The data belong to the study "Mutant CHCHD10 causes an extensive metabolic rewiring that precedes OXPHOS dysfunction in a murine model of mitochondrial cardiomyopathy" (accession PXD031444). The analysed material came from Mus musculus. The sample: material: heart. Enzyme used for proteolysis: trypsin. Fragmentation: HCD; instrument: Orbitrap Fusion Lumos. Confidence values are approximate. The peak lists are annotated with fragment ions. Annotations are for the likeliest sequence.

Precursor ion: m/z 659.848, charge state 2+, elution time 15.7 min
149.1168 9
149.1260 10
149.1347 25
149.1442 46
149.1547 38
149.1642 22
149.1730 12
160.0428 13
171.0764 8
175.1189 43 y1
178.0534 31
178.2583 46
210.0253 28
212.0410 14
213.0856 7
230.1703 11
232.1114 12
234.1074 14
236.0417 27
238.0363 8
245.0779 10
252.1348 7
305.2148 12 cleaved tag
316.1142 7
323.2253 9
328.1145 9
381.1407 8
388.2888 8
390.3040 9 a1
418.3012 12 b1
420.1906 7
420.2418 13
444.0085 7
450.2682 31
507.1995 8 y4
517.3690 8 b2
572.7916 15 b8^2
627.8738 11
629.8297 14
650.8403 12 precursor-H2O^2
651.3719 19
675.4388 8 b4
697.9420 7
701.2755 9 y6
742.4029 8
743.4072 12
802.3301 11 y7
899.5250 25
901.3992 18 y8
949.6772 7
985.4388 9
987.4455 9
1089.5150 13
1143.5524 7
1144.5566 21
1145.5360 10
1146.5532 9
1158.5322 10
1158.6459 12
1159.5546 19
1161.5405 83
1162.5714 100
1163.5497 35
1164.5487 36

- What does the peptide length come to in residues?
  9 residues.

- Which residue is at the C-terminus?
  Arginine, R.

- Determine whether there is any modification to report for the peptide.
  Yes, this peptide carries a TMTpro tag on the N-terminus and carbamidomethylation on C7.

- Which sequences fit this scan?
  * (+304.21)-LVTGHGC(+57.02)DR, probability 99%

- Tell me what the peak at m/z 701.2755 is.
  The peak at m/z 701.2755 is the ion y6, which here means the last 6 residues (GHGCDR), charge 1+.

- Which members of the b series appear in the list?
  b1, b2, b4 and b8.